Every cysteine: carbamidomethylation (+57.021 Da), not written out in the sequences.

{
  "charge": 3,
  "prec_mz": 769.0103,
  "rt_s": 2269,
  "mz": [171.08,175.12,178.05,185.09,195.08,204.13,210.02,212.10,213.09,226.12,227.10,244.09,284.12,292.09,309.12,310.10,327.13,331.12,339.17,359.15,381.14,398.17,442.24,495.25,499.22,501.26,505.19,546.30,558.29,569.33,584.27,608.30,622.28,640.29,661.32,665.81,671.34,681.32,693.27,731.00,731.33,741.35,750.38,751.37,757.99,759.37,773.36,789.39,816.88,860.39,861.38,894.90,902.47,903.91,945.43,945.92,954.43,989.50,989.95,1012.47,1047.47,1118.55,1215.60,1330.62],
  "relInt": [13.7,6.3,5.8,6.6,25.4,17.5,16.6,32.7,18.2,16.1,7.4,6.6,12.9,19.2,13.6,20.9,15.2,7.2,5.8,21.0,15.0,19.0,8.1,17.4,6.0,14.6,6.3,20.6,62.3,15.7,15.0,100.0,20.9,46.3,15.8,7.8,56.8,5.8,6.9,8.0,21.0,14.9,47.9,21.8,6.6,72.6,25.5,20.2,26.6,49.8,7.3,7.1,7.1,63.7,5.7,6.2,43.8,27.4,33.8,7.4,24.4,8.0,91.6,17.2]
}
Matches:
1) NPN[+0.9840]ATSSSSQDPESLQDRGEGK (probable)
Modifications: deamidation on N3 | Elemental formula: C90H145N29O42 | Calculated mass: 2304.0102 Da | Explained intensity: 60% | Backbone bonds with an ion: 17 of 21 | From protein: Plasma protease C1 inhibitor (SERPING1, P05155) | Protein positions: 23-44 | Organism: Homo sapiens | Order not fixed by the main ion series: S9-Q10, R18-E20, G21-K22
What each peak is: [(185.09, "internal PN[+0.9840]-28"), (195.08, "b2-17"), (204.13, "y2"), (212.10, "b2"), (213.09, "internal PN[+0.9840]"), (227.10, "internal PE"), (244.09, "internal QD"), (284.12, "internal PN[+0.9840]A"), (309.12, "b3-18"), (310.10, "b3-17"), (327.13, "b3"), (331.12, "internal SQD"), (381.14, "b4-17"), (398.17, "b4"), (495.25, "y9^2"), (499.22, "b5"), (546.30, "y5"), (608.30, "y11^2"), (661.32, "y6"), (665.81, "y12^2"), (731.00, "y21^3"), (773.36, "y14^2"), (789.39, "y7"), (816.88, "y15^2"), (860.39, "y16^2"), (894.90, "y17-18^2"), (902.47, "y8"), (903.91, "y17^2"), (945.43, "y18-18^2"), (945.92, "y18-17^2"), (954.43, "y18^2"), (989.50, "y9"), (989.95, "y19^2"), (1047.47, "y20^2"), (1118.55, "y10"), (1215.60, "y11"), (1330.62, "y12")]

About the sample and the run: The sample is from Homo sapiens. Experimental condition: material: lung tissue; clinical group: lung adenocarcinoma tumor; method: nanoLC-MS/MS, Q Exactive Plus, data-dependent, label-free. Fragmentation type: HCD.